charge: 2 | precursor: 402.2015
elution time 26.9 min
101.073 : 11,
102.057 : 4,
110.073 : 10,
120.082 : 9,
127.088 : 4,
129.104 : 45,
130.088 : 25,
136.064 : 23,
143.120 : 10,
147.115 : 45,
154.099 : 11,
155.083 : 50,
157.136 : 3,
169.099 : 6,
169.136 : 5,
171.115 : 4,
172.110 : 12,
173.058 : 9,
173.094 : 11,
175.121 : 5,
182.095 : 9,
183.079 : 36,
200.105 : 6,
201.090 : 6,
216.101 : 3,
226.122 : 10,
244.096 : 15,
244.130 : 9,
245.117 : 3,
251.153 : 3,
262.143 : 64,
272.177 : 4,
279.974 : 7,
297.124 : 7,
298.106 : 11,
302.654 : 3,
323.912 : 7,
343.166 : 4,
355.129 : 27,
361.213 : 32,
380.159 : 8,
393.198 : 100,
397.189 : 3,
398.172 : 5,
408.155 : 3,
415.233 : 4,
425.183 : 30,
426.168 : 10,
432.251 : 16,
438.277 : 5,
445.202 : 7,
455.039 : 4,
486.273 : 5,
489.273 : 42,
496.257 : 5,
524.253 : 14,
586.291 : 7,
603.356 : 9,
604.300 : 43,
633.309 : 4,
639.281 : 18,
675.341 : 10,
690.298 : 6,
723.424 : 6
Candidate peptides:
1) QADGAVDK (99%)
PTMs: none
Molecular formula: C32H54N10O14
Calculated mass: 802.3821 Da
Backbone bonds with an ion: 7 of 7
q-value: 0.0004
Observed mass: 802.388 Da
Annotated peaks: 101.07 -> a1, 129.10 -> y1-H2O, 130.09 -> y1-NH3, 143.12 -> int. AV-CO, 147.12 -> y1, 171.12 -> int. AV, 172.11 -> a2, 173.06 -> int. DG, 182.10 -> b2-H2O, 183.08 -> b2-NH3, 200.11 -> b2, 244.10 -> int. ADG, 244.13 -> y2-H2O, 245.12 -> y2-NH3, 262.14 -> y2, 297.12 -> b3-H2O, 298.11 -> b3-NH3, 302.65 -> y6²⁺, 343.17 -> int. DGAV, 355.13 -> b4-NH3, 361.21 -> y3, 393.20 -> precursor-H2O²⁺, 425.18 -> b5-H2O, 426.17 -> b5-NH3, 432.25 -> y4, 489.27 -> y5, 524.25 -> b6-H2O, 586.29 -> y6-H2O, 604.30 -> y6, 639.28 -> b7-H2O, 675.34 -> y7

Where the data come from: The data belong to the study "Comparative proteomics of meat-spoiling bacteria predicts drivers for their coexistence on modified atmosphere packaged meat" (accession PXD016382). Sample details: material: bacterial cells; medium: meat simulation medium; time: exponential growth phase. Digest: trypsin. Acquired on Q Exactive HF-X with HCD.